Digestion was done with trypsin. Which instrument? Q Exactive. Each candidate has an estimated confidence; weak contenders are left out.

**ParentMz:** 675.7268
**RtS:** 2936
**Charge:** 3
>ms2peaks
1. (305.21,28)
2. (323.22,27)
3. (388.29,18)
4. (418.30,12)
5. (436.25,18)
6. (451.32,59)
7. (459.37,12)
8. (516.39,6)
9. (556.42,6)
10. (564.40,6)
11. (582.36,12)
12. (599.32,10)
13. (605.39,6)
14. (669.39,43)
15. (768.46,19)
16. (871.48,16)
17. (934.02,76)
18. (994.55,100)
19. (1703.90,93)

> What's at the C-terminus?
Lysine, written K.

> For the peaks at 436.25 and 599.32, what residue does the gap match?
Measured gap 163.07 versus residue mass 163.06: a match to tyrosine (Y).

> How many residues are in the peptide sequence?
Length: 9 residues.

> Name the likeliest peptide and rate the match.
1. [TMTpro]-MYK[TMTpro]PEVSMK[TMTpro] | confident, 99%

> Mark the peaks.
[(305.21, "tag ion"), (436.25, "b1"), (451.32, "y1"), (582.36, "y2"), (599.32, "b2"), (669.39, "y3"), (768.46, "y4"), (994.55, "y6")]

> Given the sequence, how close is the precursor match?
The mass error is -1.7 ppm, as the calculated m/z is 675.7280.

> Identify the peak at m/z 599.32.
The peak at m/z 599.32 is b2: the first 2 residues (MY), charge 1+.

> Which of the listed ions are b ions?
b1 and b2.